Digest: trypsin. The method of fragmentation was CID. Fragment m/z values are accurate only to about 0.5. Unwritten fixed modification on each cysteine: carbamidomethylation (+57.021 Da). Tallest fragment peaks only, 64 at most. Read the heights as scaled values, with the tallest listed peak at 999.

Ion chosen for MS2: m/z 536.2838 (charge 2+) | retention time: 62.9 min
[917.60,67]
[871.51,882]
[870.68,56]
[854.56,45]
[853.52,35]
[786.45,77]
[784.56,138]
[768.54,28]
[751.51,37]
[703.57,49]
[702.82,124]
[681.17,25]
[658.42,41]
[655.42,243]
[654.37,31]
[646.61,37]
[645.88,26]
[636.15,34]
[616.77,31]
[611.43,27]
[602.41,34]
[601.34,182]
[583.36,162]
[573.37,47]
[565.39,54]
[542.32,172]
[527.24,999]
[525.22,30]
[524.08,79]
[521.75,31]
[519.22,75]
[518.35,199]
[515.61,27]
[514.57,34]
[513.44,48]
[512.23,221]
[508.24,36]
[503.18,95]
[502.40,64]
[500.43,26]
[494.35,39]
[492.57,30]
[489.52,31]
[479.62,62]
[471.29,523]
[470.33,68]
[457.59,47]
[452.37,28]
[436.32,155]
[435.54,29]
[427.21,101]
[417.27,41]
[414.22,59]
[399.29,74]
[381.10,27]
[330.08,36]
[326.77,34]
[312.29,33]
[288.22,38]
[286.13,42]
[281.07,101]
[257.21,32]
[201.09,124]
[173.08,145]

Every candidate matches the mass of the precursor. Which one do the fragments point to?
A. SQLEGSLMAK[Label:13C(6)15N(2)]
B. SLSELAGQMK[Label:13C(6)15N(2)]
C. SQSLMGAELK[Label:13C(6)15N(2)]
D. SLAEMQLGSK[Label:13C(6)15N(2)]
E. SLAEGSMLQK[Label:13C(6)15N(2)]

B, that is, SLSELAGQMK[Label:13C(6)15N(2)]. How many b and y ions does each candidate match? 5 for A, 16 for B, 3 for C, 5 for D and 6 for E.

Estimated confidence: high
What each peak is:
a2: 173.08
b2: 201.09
y2: 286.13
b3: 288.22
b4-18: 399.29
y3: 414.22
b4: 417.27
y8^2: 436.32
y4: 471.29
b5-18: 512.23
precursor-18^2: 527.24
y5: 542.32
a6: 573.37
b6-18: 583.36
b6: 601.34
b6 13C: 602.41
y6: 655.42
b7: 658.42
y7: 784.56
b8: 786.45
y8-18: 853.52
y8: 871.51
b9: 917.60